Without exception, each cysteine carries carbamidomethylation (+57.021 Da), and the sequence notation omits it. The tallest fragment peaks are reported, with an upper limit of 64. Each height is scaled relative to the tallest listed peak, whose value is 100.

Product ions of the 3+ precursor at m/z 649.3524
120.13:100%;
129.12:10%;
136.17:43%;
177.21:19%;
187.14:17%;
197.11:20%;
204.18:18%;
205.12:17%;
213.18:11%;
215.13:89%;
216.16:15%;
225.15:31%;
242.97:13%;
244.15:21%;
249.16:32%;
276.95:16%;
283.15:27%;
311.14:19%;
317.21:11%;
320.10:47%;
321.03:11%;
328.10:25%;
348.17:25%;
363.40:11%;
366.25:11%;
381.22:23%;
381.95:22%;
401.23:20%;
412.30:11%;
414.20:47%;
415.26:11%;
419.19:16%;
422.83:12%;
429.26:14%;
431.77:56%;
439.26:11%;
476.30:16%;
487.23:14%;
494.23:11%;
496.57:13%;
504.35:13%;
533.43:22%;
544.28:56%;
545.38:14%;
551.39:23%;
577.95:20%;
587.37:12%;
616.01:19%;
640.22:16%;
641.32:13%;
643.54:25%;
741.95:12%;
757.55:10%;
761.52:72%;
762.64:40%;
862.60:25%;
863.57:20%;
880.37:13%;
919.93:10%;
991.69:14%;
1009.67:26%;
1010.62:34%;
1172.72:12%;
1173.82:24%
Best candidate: ELGFDVLYFTPIHPIGK
Probability: 99%
Mods: none
Theoretical neutral mass: 1945.0349 Da
Intensity explained: 48%
Taxon: Methylorubrum extorquens
Residues the ladder does not order: E1-L7, P11-I12, G16-K17
Fragment assignments:
120.13:100% immonium F;
129.12:10% y1-H2O;
136.17:43% immonium Y;
177.21:19% ?;
187.14:17% y2-NH3;
197.11:20% ?;
204.18:18% y2;
205.12:17% ?;
213.18:11% ?;
215.13:89% a2;
216.16:15% ?;
225.15:31% b2-H2O;
242.97:13% ?;
244.15:21% ?;
249.16:32% ?;
276.95:16% ?;
283.15:27% ?;
311.14:19% ?;
317.21:11% y3;
320.10:47% ?;
321.03:11% ?;
328.10:25% ?;
348.17:25% ?;
363.40:11% ?;
366.25:11% ?;
381.22:23% ?;
381.95:22% ?;
401.23:20% ?;
412.30:11% ?;
414.20:47% y4;
415.26:11% y4 isotope;
419.19:16% ?;
422.83:12% ?;
429.26:14% b4-H2O or y11+++;
431.77:56% y8++;
439.26:11% ?;
476.30:16% ?;
487.23:14% ?;
494.23:11% ?;
496.57:13% ?;
504.35:13% ?;
533.43:22% ?;
544.28:56% b5-H2O;
545.38:14% b5-H2O isotope;
551.39:23% y5;
577.95:20% ?;
587.37:12% ?;
616.01:19% ?;
640.22:16% ?;
641.32:13% ?;
643.54:25% ?;
741.95:12% ?;
757.55:10% ?;
761.52:72% y7;
762.64:40% y7 isotope;
862.60:25% y8;
863.57:20% ?;
880.37:13% ?;
919.93:10% ?;
991.69:14% ?;
1009.67:26% y9;
1010.62:34% ?;
1172.72:12% y10;
1173.82:24% ?

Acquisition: The sample derives from Methylorubrum extorquens PA1. Recorded for this sample: strain: PA1; material: bacterial cells; setting: in planta (Arabidopsis thaliana phyllosphere). The peptides come from proteins digested with trypsin. Instrument and fragmentation method: Orbitrap Fusion, HCD. Expect fragment mass errors of up to 0.5 m/z.